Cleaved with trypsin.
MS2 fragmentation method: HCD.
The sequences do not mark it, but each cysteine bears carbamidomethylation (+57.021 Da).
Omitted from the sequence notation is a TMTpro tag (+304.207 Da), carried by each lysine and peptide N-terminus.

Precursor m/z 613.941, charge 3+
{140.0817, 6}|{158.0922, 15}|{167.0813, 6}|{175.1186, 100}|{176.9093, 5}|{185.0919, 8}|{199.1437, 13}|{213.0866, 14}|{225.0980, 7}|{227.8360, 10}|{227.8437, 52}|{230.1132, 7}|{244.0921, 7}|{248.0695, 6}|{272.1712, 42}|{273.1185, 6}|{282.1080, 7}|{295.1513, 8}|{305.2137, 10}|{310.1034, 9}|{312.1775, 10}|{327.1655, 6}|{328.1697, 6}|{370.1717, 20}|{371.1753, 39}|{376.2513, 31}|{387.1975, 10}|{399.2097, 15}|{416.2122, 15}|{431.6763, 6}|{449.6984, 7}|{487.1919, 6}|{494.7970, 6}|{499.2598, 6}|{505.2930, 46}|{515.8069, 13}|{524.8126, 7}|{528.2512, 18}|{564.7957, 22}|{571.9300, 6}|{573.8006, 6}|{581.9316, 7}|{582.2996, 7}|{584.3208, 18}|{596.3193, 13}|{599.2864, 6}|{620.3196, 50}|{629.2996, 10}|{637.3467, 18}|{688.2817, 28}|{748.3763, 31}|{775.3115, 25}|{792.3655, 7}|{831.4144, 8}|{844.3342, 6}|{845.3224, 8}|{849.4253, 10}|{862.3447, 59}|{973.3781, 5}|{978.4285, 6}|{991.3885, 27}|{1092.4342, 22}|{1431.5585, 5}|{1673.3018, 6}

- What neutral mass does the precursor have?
  1838.801 Da, calculated as (m/z − 1.00728) × 3.

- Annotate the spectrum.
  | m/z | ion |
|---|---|
| 175.12 | y1+ |
| 862.34 | y7+ |
| 620.32 | b3+ |
| 505.29 | b2+ |
| 748.38 | b4+ |
| 376.25 | b1+ |
| 688.28 | y5+ |
| 991.39 | y8+ |
| 775.31 | y6+ |
| 1092.43 | y9+ |
| 528.25 | y4+ |
| 158.09 | y1-NH3+ |
| 399.21 | y3+ |
| 305.21 | tag ion |
| 312.18 | y2+ |
| 849.43 | b5+ |
| 845.32 | y7-NH3+ |
| 831.41 | b5-H2O+ |
| 295.15 | y2-NH3+ |
| 230.11 | internal QT |
| 225.10 | internal SH |
| 244.09 | internal DQ |
| 487.19 | y8-H2O++ |
| 431.68 | y7++ |
| 844.33 | y7-H2O+ |
| 248.07 | internal SC |
| 973.38 | y8-H2O+ |

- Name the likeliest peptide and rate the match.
    AEDQTESSCESHR (99%)

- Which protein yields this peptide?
  Multiple myeloma tumor-associated protein 2 (MMTAG2, Q9BU76), residues 171 to 183.